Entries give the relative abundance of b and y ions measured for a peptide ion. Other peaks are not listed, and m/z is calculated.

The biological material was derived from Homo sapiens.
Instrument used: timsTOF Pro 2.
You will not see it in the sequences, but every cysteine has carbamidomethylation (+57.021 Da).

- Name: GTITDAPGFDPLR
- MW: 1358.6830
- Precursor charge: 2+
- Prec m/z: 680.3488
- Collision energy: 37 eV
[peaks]
(272.160 9) "b3", (373.208 11) "b4", (385.256 22) "y3", (488.235 9) "b5", (500.283 17) "y4", (559.272 5) "b6", (647.351 11) "y5", (656.325 10) "b7", (704.373 8) "y6", (801.425 100) "y7"
(872.462 19) "y8", (975.442 6) "b10", (987.489 28) "y9", (1088.537 32) "y10", (1201.621 7) "y11"
$$$$

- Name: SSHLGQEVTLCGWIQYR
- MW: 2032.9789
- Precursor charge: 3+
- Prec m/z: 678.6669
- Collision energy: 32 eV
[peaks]
(312.130 44) "b3", (338.182 26) "y2", (370.172 46) "b7^2", (411.716 52) "y6^2", (419.706 54) "b8^2", (425.214 20) "b4", (466.241 44) "y3", (470.230 38) "b9^2", (482.236 10) "b5", (491.732 52) "y7^2"
(548.274 47) "y8^2", (579.325 59) "y4", (598.798 40) "y9^2", (610.294 49) "b6", (635.298 37) "b12^2", (728.338 25) "b13^2", (739.337 37) "b7", (765.404 44) "y5", (805.393 24) "y13^2", (822.426 100) "y6"
(838.405 52) "b8", (939.453 52) "b9", (982.456 55) "y7", (1052.537 38) "b10", (1095.540 45) "y8", (1196.588 36) "y9", (1212.568 17) "b11", (1269.589 28) "b12"
$$$$

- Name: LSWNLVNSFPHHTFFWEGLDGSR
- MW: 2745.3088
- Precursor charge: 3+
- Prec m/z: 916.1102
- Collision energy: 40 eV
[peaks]
(387.203 54) "b3", (460.217 53) "y8^2", (501.246 27) "b4", (604.305 41) "y6", (614.330 59) "b5", (713.398 34) "b6", (827.441 55) "b7", (843.395 15) "y14^2", (914.452 81) "b15^2", (914.473 28) "b8"
(916.929 80) "y15^2", (960.445 100) "y16^2", (1007.492 48) "b16^2", (1017.466 52) "y17^2", (1067.000 58) "y18^2", (1072.013 33) "b17^2", (1123.542 64) "y19^2", (1180.564 31) "y20^2"
$$$$

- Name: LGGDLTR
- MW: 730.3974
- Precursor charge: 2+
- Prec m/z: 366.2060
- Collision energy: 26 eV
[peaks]
(228.134 65) "b3", (276.167 92) "y2", (343.161 100) "b4", (504.278 54) "y4", (618.321 86) "y6"
$$$$

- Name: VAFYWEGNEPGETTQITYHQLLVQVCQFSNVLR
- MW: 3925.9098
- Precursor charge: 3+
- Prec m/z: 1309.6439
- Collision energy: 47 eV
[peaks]
(481.245 100) "b4", (667.324 41) "b5", (796.366 24) "b6", (853.388 14) "b7", (1023.504 39) "y8", (1096.473 34) "b9", (1173.623 48) "y19^2", (1250.548 26) "b11", (1250.631 27) "y10", (1339.150 14) "b23^2"
(1349.699 20) "y11", (1416.229 53) "y24^2", (1575.868 5) "y13"
$$$$

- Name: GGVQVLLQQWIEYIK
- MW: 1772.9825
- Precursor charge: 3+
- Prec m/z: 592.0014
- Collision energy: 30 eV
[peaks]
(260.197 74) "y2", (342.177 89) "b4", (441.246 53) "b5", (552.303 51) "y4", (665.387 83) "y5", (667.379 96) "y10^2", (667.414 93) "b7", (716.914 91) "y11^2", (795.472 100) "b8", (851.466 35) "y6"
(979.525 34) "y7", (1107.583 46) "y8"
$$$$

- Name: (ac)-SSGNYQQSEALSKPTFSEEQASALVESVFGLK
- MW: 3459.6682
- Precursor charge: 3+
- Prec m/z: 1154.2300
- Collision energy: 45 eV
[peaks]
(551.210 100) "b5", (650.387 51) "y6", (878.498 54) "y8", (991.582 78) "y9", (1062.619 54) "y10", (1094.438 70) "b10", (1391.711 64) "y26^2"
$$$$

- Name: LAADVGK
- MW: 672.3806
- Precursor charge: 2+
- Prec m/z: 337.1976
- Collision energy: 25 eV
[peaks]
(256.166 38) "b3", (303.203 96) "y3", (371.193 43) "b4", (418.230 53) "y4", (489.267 100) "y5", (560.304 94) "y6"
$$$$